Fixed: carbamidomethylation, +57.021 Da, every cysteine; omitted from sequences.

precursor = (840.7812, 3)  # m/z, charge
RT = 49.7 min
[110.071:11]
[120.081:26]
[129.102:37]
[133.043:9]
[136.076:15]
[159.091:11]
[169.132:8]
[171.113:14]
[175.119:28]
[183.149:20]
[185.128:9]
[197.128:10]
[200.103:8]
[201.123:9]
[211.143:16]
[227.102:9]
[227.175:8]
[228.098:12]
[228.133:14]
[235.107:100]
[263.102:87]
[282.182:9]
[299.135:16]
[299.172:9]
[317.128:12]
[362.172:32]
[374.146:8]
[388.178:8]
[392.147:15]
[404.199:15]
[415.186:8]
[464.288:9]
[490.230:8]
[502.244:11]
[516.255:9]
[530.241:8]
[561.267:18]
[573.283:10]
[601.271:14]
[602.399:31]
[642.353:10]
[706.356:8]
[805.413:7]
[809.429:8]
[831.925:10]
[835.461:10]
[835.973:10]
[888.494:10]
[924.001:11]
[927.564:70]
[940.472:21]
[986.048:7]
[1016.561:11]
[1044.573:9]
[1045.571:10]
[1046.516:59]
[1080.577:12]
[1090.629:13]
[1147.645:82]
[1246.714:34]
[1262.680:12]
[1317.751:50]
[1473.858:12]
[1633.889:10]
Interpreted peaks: [(175.119, "y1 +R"), (602.399, "y5"), (927.564, "y8 +PLD"), (464.288, "y8^2+"), (1090.629, "y9 +Y"), (1147.645, "y10 +G"), (1246.714, "y11 +V"), (1317.751, "y12 +A"), (1473.858, "y14 +GV"), (1633.889, "y15 +C"), (924.001, "y18^2+ +GGV"), (1044.573, "y21^2+ +GAI"), (263.102, "b2 +DF"), (362.172, "b3 +V"), (490.230, "b5 +AG"), (561.267, "b6 +A"), (235.107, "a2"), (171.113, "int VA"), (183.149, "int PL-28"), (185.128, "int AI"), (200.103, "int AGA"), (201.123, "int TV"), (211.143, "int PL"), (228.133, "int VAG"), (299.172, "int VAGA"), (317.128, "int GVC"), (120.081, "Imm-F"), (133.043, "Imm-C(cam)"), (136.076, "Imm-Y")]
Call: DFVAGAIGGVCGVAVGYPLDTVKVR - 0.99
Modifications: only the fixed ones
Formula: C113H182N30O33S
Explained intensity: 63%

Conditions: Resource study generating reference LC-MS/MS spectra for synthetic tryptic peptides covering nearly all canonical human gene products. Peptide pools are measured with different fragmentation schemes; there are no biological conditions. Sample conditions: run type: standard. Fragmentation type: HCD. These are synthetic peptides, not a digest.